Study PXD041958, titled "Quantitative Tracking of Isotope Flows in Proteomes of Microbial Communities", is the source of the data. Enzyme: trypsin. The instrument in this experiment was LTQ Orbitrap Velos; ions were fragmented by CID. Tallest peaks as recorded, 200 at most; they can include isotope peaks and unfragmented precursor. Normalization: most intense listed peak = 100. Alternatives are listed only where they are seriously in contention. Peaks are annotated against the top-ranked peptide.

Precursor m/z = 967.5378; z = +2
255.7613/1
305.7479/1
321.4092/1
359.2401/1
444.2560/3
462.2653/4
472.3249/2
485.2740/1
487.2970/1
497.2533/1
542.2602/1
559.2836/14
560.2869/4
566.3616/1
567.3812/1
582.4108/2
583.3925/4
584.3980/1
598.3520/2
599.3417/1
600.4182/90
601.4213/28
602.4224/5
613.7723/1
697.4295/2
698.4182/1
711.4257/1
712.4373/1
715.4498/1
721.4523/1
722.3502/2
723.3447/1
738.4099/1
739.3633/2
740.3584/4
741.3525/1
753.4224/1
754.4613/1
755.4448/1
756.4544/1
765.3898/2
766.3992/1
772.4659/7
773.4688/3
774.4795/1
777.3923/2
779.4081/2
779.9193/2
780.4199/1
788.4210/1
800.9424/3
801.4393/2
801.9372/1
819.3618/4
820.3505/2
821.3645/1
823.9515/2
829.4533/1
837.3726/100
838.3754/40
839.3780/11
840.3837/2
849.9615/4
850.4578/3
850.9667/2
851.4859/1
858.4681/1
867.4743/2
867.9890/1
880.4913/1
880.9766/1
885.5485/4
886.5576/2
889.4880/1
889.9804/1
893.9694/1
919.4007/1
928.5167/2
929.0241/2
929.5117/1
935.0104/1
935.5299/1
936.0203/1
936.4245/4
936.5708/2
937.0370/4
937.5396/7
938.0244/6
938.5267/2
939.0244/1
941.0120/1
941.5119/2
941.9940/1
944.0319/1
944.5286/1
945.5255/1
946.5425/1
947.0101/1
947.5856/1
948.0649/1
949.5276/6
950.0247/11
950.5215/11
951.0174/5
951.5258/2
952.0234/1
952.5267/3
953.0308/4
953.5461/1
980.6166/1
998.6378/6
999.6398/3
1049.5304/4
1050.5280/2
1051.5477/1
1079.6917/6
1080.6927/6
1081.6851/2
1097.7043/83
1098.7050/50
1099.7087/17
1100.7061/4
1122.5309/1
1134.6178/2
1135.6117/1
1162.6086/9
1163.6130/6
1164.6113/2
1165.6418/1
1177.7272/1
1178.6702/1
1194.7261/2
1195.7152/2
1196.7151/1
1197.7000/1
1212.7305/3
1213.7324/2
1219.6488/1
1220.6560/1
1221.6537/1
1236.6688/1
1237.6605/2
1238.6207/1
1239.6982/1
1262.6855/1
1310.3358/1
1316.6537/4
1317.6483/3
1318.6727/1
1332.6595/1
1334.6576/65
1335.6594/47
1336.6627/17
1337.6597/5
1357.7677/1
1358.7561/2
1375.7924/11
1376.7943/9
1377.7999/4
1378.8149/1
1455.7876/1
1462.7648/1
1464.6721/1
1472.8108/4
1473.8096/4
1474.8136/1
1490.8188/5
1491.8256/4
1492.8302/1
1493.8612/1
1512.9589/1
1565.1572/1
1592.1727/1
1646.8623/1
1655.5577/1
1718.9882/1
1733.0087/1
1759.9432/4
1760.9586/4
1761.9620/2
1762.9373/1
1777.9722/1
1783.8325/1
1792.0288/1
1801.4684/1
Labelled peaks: y3 359.24 | y4 472.32 | y5 600.42 | y6 715.45 | y7 772.47 | y8 885.55 | y9 998.64 | y10 1097.70 | y11 1212.73 | y12 1375.79 | y13 1490.82 | y15²⁺ 867.47 | b4 444.26 | b5 559.28 | b6 722.35 | b7 837.37 | b9 1049.53 | b10 1162.61 | b12 1334.66 | b13 1462.76 | b14²⁺ 788.42 | b15 1646.86 | b16 1759.94 | b16²⁺ 880.49 | y5-NH3 583.39 | y6-H2O 697.43 | y6-NH3 698.42 | y7-H2O 754.46 | y7-NH3 755.44 | y9-H2O 980.62 | y10-H2O 1079.69 | y11-H2O 1194.73 | y11-NH3 1195.72 | y11-NH3²⁺ 598.35 | y12-H2O 1357.77 | y12-NH3 1358.76 | y13-H2O 1472.81 | y13-NH3 1473.81 | y15-H2O²⁺ 858.47 | b5-NH3 542.26 | b7-H2O 819.36 | b7-NH3 820.35 | b12-H2O 1316.65 | b14-H2O²⁺ 779.41 | a10 1134.62 | b5 iso1 560.29 | y5-NH3 iso1 584.40 | y5 iso1 601.42 | y5 iso2 602.42 | y7 iso1 773.47 | b7 iso1 838.38 | b7 iso2 839.38 | b7 iso3 840.38 | y8 iso1 886.56 | y9 iso1 999.64 | b9 iso1 1050.53 | y10-H2O iso1 1080.69 | y10 iso1 1098.71 | y10 iso2 1099.71 | y10 iso3 1100.71 | a10 iso1 1135.61 | b10 iso1 1163.61 | b10 iso2 1164.61 | y11-NH3 iso1 1196.72 | y11 iso1 1213.73 | b12-H2O iso1 1317.65 | b12 iso1 1335.66 | b12 iso2 1336.66 | b12 iso3 1337.66 | y12 iso1 1376.79 | y12 iso2 1377.80 | y12 iso3 1378.81 | y13-NH3 iso1 1474.81 | y13 iso1 1491.83 | y13 iso2 1492.83 | b16 iso1 1760.96 | b16 iso2 1761.96
Match: SISRDYDVLIGDKLALR
Confidence in the match: confident, 99%
PTMs: none; Formula: C85H144N24O27; Calculated mass: 1933.0633 Da; Error: -1.2 ppm; Share of listed intensity explained: 81%; Backbone bonds with an ion: 14 of 16; Precursor neutral mass: 1933.061 Da; Stretches of unproven order: S1-I2, S3-R4